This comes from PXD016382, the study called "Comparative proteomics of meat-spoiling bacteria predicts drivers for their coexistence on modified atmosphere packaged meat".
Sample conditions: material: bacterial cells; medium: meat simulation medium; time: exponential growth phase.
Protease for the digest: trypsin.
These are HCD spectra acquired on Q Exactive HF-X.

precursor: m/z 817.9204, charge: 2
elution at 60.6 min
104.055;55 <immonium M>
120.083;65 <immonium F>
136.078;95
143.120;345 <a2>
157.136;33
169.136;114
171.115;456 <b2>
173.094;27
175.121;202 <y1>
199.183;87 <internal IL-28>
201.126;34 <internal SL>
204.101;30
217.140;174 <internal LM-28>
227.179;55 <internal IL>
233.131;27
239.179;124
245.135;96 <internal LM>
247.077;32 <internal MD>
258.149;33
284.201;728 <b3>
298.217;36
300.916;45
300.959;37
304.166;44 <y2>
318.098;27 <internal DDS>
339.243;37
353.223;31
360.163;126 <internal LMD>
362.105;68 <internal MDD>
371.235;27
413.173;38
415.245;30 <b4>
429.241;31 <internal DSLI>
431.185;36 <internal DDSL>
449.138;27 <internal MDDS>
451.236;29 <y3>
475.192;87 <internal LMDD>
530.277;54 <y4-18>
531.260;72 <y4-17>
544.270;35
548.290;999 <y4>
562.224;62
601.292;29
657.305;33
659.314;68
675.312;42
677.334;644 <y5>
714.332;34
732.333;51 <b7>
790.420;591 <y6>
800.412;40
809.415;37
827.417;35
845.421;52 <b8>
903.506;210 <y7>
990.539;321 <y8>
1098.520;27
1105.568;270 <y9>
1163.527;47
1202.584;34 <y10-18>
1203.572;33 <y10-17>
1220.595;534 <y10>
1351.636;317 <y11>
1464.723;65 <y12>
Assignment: GILMDDSLIEPFER
Confidence: secure
Elemental formula: C72H115N17O24S; Intensity explained: 85%; Backbone bonds with an ion: 12 of 13; From protein: DNA helicase UvrD (CKN69_08595, A0A7Z8CY27); Location: 611-624; Species: Carnobacterium divergens; Residues whose order the peaks leave open: G1-I2